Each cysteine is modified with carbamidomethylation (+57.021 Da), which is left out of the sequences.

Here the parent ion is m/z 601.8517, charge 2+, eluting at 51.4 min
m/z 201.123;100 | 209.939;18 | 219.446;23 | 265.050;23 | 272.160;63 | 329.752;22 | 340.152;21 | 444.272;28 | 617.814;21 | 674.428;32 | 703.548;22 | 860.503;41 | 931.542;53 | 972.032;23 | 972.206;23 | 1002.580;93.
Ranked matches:
1) SLAAWMILVAK (confidence 90%)
Modified residues: none
Monoisotopic mass: 1201.6893 Da
Precursor error: -0.4 ppm
Backbone bonds with an ion: 4 of 10
Source protein: V-type proton ATPase subunit a (CTHT_0006730, G0RYH7)
Location: 313-323
Protein's organism: Chaetomium thermophilum
Ions assigned:
y6: 674.428
y7: 860.503
y8: 931.542
y9: 1002.580
b2: 201.123
b3: 272.160

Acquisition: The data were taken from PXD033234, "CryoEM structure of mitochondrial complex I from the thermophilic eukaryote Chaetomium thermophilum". The sample was prepared from Thermochaetoides thermophila. The sample was digested using trypsin. Measured on Orbitrap Fusion Lumos (HCD).